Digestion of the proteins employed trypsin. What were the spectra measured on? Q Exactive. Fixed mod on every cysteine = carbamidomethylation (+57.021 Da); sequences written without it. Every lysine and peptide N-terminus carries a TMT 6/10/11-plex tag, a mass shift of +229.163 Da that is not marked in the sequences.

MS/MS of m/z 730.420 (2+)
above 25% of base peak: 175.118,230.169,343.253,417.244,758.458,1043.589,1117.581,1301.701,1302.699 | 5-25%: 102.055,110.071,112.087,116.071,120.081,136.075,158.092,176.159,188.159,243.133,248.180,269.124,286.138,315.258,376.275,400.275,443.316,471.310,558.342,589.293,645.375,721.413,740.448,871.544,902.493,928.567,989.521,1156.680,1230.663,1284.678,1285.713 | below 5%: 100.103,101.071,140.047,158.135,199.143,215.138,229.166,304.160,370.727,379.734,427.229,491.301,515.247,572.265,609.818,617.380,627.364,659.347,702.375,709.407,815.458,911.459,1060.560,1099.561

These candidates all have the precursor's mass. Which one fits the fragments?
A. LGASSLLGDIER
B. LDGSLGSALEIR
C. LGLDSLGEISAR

Option A: LGASSLLGDIER. b and y ions matched: 21 for A, 6 for B and 6 for C.

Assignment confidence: 0.99
Peak annotations:
  175.12 y1
  304.16 y2
  417.24 y3
  589.29 y5
  702.38 y6
  815.46 y7
  902.49 y8
  989.52 y9
  1060.56 y10
  1117.58 y11
  343.25 b1
  400.28 b2
  471.31 b3
  558.34 b4
  645.38 b5
  758.46 b6
  871.54 b7
  928.57 b8
  1043.59 b9
  1156.68 b10
  1285.71 b11
  158.09 y1-NH3
  515.25 y4-NH3
  572.27 y5-NH3
  1099.56 y11-H2O
  627.36 b5-H2O
  740.45 b6-H2O
  315.26 a1
  443.32 a3
  617.38 a5
  721.41 p-H2O++
  215.14 internal IE-CO
  243.13 internal IE
  286.14 internal LGD
  102.06 Imm-E
  112.09 Imm-R-NH3
  230.17 cleaved tag